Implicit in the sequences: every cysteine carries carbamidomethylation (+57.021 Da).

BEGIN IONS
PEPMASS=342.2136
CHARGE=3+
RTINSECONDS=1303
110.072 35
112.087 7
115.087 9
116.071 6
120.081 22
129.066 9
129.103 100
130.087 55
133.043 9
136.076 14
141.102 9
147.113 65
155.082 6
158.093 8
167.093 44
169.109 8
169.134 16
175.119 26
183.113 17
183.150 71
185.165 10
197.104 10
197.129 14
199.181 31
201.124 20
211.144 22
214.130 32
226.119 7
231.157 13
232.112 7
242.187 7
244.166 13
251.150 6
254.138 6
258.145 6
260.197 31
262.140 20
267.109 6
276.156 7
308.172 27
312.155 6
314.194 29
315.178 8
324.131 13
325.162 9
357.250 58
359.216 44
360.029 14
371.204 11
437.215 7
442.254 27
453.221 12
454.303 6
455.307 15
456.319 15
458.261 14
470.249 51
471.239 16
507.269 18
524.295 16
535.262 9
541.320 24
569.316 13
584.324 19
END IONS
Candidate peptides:
  RGQQVVPLK | very high, 99%
Precursor mass error: +0.1 ppm
Intensity explained: 43%
Protein: Periplakin (Ppl, Q9R269)
Location: 382-390
Residues the ladder does not order: R1-G2
Explained peaks: 112.087: immonium R-NH3, 129.103: y1-H2O, 130.087: y1-NH3, 147.113: y1, 197.104: b2-NH3, 214.130: b2, 242.187: y2-H2O, 260.197: y2, 276.156: b5-H2O^2, 314.194: a3, 325.162: b3-NH3, 357.250: y3, 442.254: a4, 453.221: b4-NH3, 456.319: y4, 470.249: b4, 541.320: a5, 569.316: b5

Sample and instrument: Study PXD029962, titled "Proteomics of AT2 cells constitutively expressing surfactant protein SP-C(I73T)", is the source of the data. This sample is of Mus musculus origin. The sample: strain: C57BL/6J; material: isolated lung alveolar type 2 cells; genotype: Sftpc I73T knock-in with Emc3 deletion in AT2 cells (I73T/CreERT;Emc3 flox/flox). For digestion, trypsin was used. Note that the data were acquired on Q Exactive HF with HCD fragmentation.